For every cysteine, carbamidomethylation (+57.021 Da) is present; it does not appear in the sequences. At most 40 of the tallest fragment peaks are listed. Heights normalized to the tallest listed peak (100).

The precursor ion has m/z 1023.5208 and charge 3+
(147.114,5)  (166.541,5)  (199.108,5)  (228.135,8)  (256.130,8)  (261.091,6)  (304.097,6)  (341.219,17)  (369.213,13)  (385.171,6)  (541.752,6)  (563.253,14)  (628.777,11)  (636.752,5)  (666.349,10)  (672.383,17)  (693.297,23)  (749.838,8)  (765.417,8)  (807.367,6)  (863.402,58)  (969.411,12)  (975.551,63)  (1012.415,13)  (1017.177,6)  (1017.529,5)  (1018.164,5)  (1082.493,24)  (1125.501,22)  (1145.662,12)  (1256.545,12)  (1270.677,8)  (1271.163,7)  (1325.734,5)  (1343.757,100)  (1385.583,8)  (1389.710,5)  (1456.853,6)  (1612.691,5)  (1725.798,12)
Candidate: [+43.0058]-HLEGMSDQAIMELNLPTGIPIVYELNK
Certainty: 0.90
Molecular formula: C135H218N34O43S2; Calculated monoisotopic mass: 3067.5358 Da; Cleavages seen: 12 of 26; Protein's organism: Homo sapiens; Stretches of unproven order: H1-A9, P16-T17, G18-I19, P20-I21, Y23-N26
Ion assignments:
m/z 147.114: y1+
m/z 666.349: y5+
m/z 765.417: y6+
m/z 975.551: y8+
m/z 1145.662: y10+
m/z 1343.757: y12+
m/z 672.383: y12++
m/z 1456.853: y13+
m/z 1012.415: b9+
m/z 1125.501: b10+
m/z 563.253: b10++
m/z 1256.545: b11+
m/z 628.777: b11++
m/z 1385.583: b12+
m/z 693.297: b12++
m/z 749.838: b13++
m/z 1725.798: b15+
m/z 863.402: b15++
m/z 1325.734: y12-H2O+
m/z 1017.529: precursor-H2O+++
m/z 199.108: int(PT)
m/z 228.135: int(LN)
m/z 256.130: int(PTG)
m/z 261.091: int(ME)
m/z 341.219: int(LNL)
m/z 369.213: int(LPTG)

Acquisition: The biological source of the sample is Homo sapiens. Sample details: clinical group: histologically normal; time: adult; material: heart; extract: SDS-PAGE gel protein fractionation; method: gel fractionation, LTQ Orbitrap Velos; fraction: 17. The sample was digested using trypsin. Fragmentation type: HCD.